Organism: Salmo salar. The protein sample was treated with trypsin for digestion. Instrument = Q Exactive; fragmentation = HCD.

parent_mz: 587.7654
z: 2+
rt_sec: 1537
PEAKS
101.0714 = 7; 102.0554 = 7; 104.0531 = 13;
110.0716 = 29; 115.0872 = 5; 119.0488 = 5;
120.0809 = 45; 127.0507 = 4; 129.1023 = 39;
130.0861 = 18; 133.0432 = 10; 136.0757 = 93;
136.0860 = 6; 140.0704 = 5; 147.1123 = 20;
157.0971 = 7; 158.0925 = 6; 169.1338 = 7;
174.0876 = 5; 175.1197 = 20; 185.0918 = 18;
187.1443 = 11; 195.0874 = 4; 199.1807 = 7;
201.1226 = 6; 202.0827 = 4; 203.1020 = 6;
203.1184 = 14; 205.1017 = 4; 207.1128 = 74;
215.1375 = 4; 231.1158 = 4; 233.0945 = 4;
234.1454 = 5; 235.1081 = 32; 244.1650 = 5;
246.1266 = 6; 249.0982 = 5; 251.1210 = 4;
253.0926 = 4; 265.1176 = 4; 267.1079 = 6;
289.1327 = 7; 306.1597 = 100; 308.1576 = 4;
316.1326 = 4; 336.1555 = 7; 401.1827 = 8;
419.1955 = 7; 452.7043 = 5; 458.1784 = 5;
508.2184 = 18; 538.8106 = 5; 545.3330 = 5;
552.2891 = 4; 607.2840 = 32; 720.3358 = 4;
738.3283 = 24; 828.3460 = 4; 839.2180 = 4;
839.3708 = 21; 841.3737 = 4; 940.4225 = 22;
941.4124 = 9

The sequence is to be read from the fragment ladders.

The precursor's neutral mass is 1173.516 Da, given m/z 587.7654 and charge 2+.

From the C-terminus, the y series, with water plus one proton (19.018) as its origin:
y1 175.1197: +156.1019 = R
y2 306.1597: +131.0400 = M
y4 508.2184: +202.0587 = a gap that could be A + M, or D + S
y5 607.2840: +99.0656 = V
y6 738.3283: +131.0443 = M
y7 839.3708: +101.0425 = T
y8 940.4225: +101.0517 = T
How far from the last y ion to MH+? 234.10 = a gap that could be A + Y, or F + S, or H + P

Beginning at a proton (1.007), read the b ions from the N-terminus:
b2 235.1081: +234.1008 = a gap that could be A + Y, or F + S, or H + P
b3 336.1555: +101.0474 = T

So far the sequence reads (234.1008 Da)TTMV(202.0587 Da)MR, with masses in place of the unread parts.

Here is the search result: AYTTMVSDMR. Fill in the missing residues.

AY accounts for the 234.1008 gap (calc. 234.100).
SD accounts for the 202.0587 gap (calc. 202.059).
Whole peptide: calculated 1173.516 Da, measured 1173.516.

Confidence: 99%
Ion assignments: 175.1197 y1, 306.1597 y2, 508.2184 y4, 607.2840 y5, 738.3283 y6, 839.3708 y7, 940.4225 y8, 235.1081 b2, 336.1555 b3, 158.0925 y1-NH3, 289.1327 y2-NH3, 419.1955 b4-H2O, 207.1128 a2, 308.1576 a3, 185.0918 internal-TT-H2O, 203.1020 internal-TT, 205.1017 internal-TM-CO, 231.1158 internal-MV, 233.0945 internal-TM, 265.1176 internal-YT, 104.0531 M immonium, 136.0757 Y immonium